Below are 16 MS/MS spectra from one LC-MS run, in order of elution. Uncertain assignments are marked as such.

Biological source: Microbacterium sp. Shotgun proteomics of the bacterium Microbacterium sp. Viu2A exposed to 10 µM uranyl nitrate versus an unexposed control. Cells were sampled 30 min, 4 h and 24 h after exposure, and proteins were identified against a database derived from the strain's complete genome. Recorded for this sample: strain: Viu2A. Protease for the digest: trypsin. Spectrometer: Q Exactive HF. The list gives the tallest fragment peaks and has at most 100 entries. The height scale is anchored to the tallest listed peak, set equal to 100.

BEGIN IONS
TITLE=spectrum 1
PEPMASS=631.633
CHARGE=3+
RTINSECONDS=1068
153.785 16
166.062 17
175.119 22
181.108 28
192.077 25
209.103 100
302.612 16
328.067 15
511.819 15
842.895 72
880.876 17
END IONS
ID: AHDGETVVSHDRVEGER
Confidence: low
Observed mass: 1891.877 Da
Peak labels:
- 175.119: y1
- 842.895: y15 2+
- 209.103: b2
- 181.108: a2

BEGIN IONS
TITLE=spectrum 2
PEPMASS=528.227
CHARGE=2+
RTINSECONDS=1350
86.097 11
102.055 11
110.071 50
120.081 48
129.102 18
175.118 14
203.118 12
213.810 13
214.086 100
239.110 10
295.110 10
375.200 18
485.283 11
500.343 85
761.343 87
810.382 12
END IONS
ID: FM(+15.99)GAEEAER
Confidence: fairly high
Bond coverage: 3 of 8; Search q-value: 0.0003; Observed mass: 1054.439 Da; Order not shown by the fragments: F1-M2, G3-E6, A7-E8
Peak labels:
- 175.118: y1
- 375.200: y3
- 761.343: y7
- 295.110: b2
- 102.055: immonium E
- 120.081: immonium F

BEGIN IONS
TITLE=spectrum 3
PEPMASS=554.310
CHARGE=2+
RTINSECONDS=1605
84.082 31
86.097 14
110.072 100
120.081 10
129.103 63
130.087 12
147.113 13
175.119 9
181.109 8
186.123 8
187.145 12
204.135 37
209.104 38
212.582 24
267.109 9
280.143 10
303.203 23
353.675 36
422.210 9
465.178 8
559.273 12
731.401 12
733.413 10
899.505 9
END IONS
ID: HANVHFVVGK
Confidence: fairly high
Bond coverage: 7 of 9; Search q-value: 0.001; Observed mass: 1106.605 Da; Order not shown by the fragments: H1-A2, N3-V4
Peak labels:
- 147.113: y1
- 204.135: y2
- 303.203: y3
- 899.505: y8
- 209.104: b2
- 422.210: b4
- 559.273: b5
- 280.143: b5 2+
- 353.675: b6 2+
- 129.103: y1-H2O
- 130.087: y1-NH3
- 186.123: y2-H2O
- 181.109: a2
- 84.082: immonium K-NH3
- 110.072: immonium H
- 120.081: immonium F

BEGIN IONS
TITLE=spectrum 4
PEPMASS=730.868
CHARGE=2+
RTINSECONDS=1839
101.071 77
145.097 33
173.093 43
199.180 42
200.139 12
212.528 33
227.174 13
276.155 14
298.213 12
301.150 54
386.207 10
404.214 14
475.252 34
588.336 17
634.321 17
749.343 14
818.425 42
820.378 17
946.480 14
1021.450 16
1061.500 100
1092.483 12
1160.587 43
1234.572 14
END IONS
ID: LIAAASNADGTETAR
Confidence: high
Bond coverage: 7 of 14; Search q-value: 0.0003; From protein: Flavin-dependent oxidoreductase (F6W70_01815, A0AAD3ZZ59); Location: 127-141; Observed mass: 1459.721 Da; Order not shown by the fragments: S6-N7, G10-R15
Peak labels:
- 634.321: y6
- 749.343: y7
- 820.378: y8
- 1021.450: y10
- 1092.483: y11
- 1234.572: y13
- 227.174: b2
- 298.213: b3
- 199.180: a2
- 301.150: int. AAAS

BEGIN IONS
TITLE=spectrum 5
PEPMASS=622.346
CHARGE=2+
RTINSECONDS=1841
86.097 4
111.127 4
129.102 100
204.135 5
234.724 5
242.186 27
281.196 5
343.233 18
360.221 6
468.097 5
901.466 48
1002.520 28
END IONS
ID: IKTPSVEEGVGK
Confidence: fairly high
Bond coverage: 4 of 11; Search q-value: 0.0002; Observed mass: 1242.677 Da; Order not shown by the fragments: I1-K2, P4-E8, G9-V10, G11-K12
Peak labels:
- 204.135: y2
- 360.221: y4
- 901.466: y9
- 1002.520: y10
- 242.186: b2
- 343.233: b3
- 129.102: y1-H2O
- 86.097: immonium L/I

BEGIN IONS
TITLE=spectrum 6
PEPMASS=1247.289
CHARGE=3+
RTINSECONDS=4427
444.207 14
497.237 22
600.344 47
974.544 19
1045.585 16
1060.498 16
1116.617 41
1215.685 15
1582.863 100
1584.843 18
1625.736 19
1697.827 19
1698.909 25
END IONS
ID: TASTTAPAEAQHSNAPEGAHIDPAAQVAAAGFVPVQTR
Confidence: low
Observed mass: 3738.845 Da
Peak labels:
- 600.344: y5
- 974.544: y9
- 1045.585: y10
- 1116.617: y11
- 1215.685: y12
- 1582.863: y16
- 444.207: b5-H2O
- 497.237: int. PAEAQ

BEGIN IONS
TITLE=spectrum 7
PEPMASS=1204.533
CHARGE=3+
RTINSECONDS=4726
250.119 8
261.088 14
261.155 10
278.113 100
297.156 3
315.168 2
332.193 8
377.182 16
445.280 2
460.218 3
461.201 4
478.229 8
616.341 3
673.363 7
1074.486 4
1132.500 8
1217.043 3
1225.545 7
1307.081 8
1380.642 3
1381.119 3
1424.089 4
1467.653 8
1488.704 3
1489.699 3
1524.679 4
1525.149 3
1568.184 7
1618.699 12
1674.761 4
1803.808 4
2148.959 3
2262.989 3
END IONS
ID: YNVTSNSSFYSVDSEEGAWNTGREEEGGNLANK
Confidence: fairly high
Bond coverage: 11 of 32; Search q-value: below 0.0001; Observed mass: 3610.577 Da; Order not shown by the fragments: Y1-N2, S5-V12, S14-W19, N20-E26, G28-N29, N32-K33
Peak labels:
- 261.155: y2
- 332.193: y3
- 445.280: y4
- 616.341: y6
- 673.363: y7
- 1488.704: y14
- 1074.486: y20 2+
- 2262.989: y21
- 278.113: b2
- 377.182: b3
- 478.229: b4
- 315.168: y3-NH3
- 261.088: b2-NH3
- 460.218: b4-H2O
- 461.201: b4-NH3
- 250.119: a2
- 1489.699: y14 isotope

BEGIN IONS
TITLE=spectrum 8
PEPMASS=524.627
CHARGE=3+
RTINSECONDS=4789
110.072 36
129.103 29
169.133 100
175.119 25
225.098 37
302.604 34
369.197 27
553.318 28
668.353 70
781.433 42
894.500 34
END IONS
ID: SGPVLSHLIDLAHGR
Confidence: fairly high
Bond coverage: 6 of 14; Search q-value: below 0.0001; Observed mass: 1570.859 Da; Order not shown by the fragments: S1-H7, L11-A12, H13-G14
Peak labels:
- 175.119: y1
- 369.197: y3
- 553.318: y5
- 668.353: y6
- 781.433: y7
- 894.500: y8
- 225.098: int. SH
- 110.072: immonium H

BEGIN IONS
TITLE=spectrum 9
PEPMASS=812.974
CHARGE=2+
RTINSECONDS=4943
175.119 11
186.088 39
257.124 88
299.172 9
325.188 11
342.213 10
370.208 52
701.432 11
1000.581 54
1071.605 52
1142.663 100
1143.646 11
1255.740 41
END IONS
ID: ANALIAAGLEGVKLER
Confidence: high
Bond coverage: 8 of 15; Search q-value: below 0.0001; Observed mass: 1623.933 Da; Order not shown by the fragments: A1-N2, G8-E10, G11-E15
Peak labels:
- 175.119: y1
- 701.432: y6
- 1000.581: y9
- 1071.605: y10
- 1142.663: y11
- 1255.740: y12
- 186.088: b2
- 257.124: b3
- 370.208: b4
- 342.213: a4
- 299.172: int. NAL

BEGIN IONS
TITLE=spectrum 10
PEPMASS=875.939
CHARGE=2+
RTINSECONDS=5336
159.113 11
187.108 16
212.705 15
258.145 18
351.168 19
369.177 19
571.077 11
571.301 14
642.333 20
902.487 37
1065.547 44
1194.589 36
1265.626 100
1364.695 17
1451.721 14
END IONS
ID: EGLSVAEYFIATHGTR
Confidence: high
Bond coverage: 8 of 15; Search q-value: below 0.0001; From protein: DNA-directed RNA polymerase subunit beta' (rpoC, A0AAJ5VCT3); Location: 825-840; Observed mass: 1749.863 Da; Order not shown by the fragments: E1-L3, F9-I10, T12-R16
Peak labels:
- 571.301: y5
- 642.333: y6
- 902.487: y8
- 1065.547: y9
- 1194.589: y10
- 1265.626: y11
- 1364.695: y12
- 1451.721: y13
- 369.177: b4-H2O
- 159.113: int. SV-CO
- 187.108: int. SV
- 258.145: int. GLS

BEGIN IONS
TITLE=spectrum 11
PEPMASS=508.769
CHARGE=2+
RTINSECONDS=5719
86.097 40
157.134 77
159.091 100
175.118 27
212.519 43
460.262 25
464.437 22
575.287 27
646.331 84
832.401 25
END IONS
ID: ALWADWVR
Confidence: high
Bond coverage: 5 of 7; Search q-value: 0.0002; Observed mass: 1015.523 Da; Order not shown by the fragments: A1-L2, W6-V7
Peak labels:
- 175.118: y1
- 460.262: y3
- 575.287: y4
- 646.331: y5
- 832.401: y6
- 157.134: a2
- 86.097: immonium L/I
- 159.091: immonium W

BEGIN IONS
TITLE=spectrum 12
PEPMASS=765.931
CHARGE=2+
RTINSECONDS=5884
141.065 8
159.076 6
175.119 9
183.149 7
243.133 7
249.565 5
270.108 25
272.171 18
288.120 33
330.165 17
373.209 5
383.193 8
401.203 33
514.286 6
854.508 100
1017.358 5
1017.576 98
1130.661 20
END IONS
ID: ASELIYPIAVAVER
Confidence: fairly high
Bond coverage: 6 of 13; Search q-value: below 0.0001; Observed mass: 1529.847 Da; Order not shown by the fragments: A1-S2, P7-E13
Peak labels:
- 175.119: y1
- 854.508: y8
- 1017.576: y9
- 1130.661: y10
- 159.076: b2
- 288.120: b3
- 401.203: b4
- 514.286: b5
- 141.065: b2-H2O
- 270.108: b3-H2O
- 383.193: b4-H2O
- 373.209: a4
- 243.133: int. EL
- 330.165: int. SEL

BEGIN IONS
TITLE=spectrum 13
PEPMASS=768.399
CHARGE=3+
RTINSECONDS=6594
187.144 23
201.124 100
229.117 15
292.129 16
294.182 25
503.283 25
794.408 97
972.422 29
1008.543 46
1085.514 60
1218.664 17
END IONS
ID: DLYSSYKDLPLTIYQIQDK
Confidence: fairly high
Bond coverage: 6 of 18; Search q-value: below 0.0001; Observed mass: 2302.175 Da; Order not shown by the fragments: D1-L2, Y3-D8, P10-L11, T12-I13, Y14-Q15, I16-K19
Peak labels:
- 503.283: y4
- 794.408: y6
- 1008.543: y8
- 1218.664: y10
- 229.117: b2
- 972.422: b8
- 1085.514: b9
- 201.124: a2
- 292.129: int. YQ

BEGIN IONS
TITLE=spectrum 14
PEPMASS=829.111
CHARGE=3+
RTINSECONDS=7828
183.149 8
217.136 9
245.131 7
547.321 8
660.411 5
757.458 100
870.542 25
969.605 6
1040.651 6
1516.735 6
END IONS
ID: LMEVDSLREDWAAVIPLSALTR
Confidence: fairly high
Bond coverage: 7 of 21; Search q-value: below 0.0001; From protein: GTPase Era (era, A0AAD4A0A9); Location: 144-165; Observed mass: 2484.311 Da; Order not shown by the fragments: L1-M2, E3-A12, S18-R22
Peak labels:
- 547.321: y5
- 660.411: y6
- 757.458: y7
- 870.542: y8
- 969.605: y9
- 1040.651: y10
- 245.131: b2
- 1516.735: b13
- 217.136: a2

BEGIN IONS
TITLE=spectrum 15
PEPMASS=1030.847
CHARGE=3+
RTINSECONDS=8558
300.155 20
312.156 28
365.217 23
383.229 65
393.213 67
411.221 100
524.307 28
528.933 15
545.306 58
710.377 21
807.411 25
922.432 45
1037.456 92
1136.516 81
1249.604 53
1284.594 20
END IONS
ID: (-17.03)-QVTVLGEIFGKQDEADKLVDDFDAAVER
Confidence: fairly high
Bond coverage: 10 of 27; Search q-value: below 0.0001; Observed mass: 3089.519 Da; Order not shown by the fragments: Q1-T3, G6-E7, I8-K17, F22-D23, A24-R28
Peak labels:
- 545.306: y5
- 807.411: y7
- 922.432: y8
- 1037.456: y9
- 1136.516: y10
- 1249.604: y11
- 312.156: b3
- 411.221: b4
- 524.307: b5
- 710.377: b7
- 393.213: b4-H2O
- 383.229: a4
- 300.155: int. LGE

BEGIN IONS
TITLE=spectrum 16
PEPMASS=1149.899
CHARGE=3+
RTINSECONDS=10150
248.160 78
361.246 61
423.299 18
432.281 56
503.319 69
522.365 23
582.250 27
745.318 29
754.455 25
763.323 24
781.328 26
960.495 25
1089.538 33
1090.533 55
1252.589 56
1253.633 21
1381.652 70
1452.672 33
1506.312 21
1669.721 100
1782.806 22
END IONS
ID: TTTADGAYPVLLVSYLIGC(+57.02)AEYEDENVAALTK
Confidence: fairly high
Bond coverage: 13 of 31; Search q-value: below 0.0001; From protein: Phosphate ABC transporter substrate-binding protein PstS (pstS, A0ACD4B4D9); Location: 297-328; Observed mass: 3446.675 Da; Order not shown by the fragments: T1-Y8, P9-L11, L12-L16, G18-C19, D24-V27, T31-K32
Peak labels:
- 248.160: y2
- 361.246: y3
- 432.281: y4
- 503.319: y5
- 960.495: y9
- 1089.538: y10
- 1252.589: y11
- 1381.652: y12
- 1452.672: y13
- 1669.721: y15
- 1782.806: y16
- 781.328: b8
- 1090.533: b11
- 763.323: b8-H2O
- 522.365: int. PVLLV